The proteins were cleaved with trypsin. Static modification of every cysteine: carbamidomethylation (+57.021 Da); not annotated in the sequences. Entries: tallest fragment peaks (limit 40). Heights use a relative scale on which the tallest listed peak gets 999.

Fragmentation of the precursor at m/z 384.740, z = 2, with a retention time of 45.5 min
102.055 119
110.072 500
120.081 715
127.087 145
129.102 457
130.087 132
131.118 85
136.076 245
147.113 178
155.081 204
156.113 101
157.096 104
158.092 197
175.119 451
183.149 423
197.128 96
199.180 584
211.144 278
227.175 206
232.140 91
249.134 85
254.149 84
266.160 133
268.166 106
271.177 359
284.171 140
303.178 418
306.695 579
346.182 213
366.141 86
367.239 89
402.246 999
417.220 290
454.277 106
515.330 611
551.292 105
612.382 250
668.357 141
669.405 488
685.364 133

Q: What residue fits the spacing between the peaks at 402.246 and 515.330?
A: For a gap of 113.084, the match is leucine or isoleucine (L/I), with residue mass 113.084.

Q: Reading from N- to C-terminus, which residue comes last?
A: Arginine (R)

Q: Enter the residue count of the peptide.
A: The peptide is 8 residues long.

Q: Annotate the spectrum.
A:
127.087: int GP-CO
129.102: a2+
155.081: int GP
157.096: b2+
158.092: y1-NH3+
175.119: y1+
183.149: int PL-CO
211.144: int PL
232.140: y2+
254.149: b3+
268.166: int GPL
303.178: y3+
306.695: y6++
402.246: y4+
515.330: y5+
612.382: y6+
669.405: y7+

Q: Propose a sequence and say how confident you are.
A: VGPLVAGR
Conf.: near certain, 99%